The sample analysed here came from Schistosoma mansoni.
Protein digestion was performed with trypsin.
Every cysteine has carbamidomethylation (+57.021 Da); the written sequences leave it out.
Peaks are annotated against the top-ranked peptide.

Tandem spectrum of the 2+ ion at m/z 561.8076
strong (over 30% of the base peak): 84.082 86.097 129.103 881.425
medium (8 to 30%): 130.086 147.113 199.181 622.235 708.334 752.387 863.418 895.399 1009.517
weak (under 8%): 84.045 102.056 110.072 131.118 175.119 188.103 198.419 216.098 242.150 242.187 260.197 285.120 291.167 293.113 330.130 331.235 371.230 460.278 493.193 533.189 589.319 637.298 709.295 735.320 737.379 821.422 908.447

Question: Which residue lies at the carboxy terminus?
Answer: K = lysine.

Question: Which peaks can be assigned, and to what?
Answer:
m/z 84.045: imm. E-H2O
m/z 84.082: imm. K-NH3
m/z 86.097: imm. L/I
m/z 102.056: imm. E
m/z 129.103: y1-H2O
m/z 130.086: y1-NH3
m/z 147.113: y1
m/z 242.187: b2
m/z 260.197: y2
m/z 293.113: internal EY
m/z 330.130: internal EEA
m/z 331.235: y3
m/z 371.230: b3
m/z 460.278: y4
m/z 493.193: internal YEEA
m/z 589.319: y5
m/z 752.387: y6
m/z 863.418: b7
m/z 881.425: y7
m/z 1009.517: y8

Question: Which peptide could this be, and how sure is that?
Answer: LKEYEEAIK
Confidence in the match: 99%
Probably mixed in: NTSLASQMSGK, charge 2, m/z 562.28; its peaks: b2 216.098, y3 291.167, y6 637.298, y7 708.334, y8 821.422, y9 908.447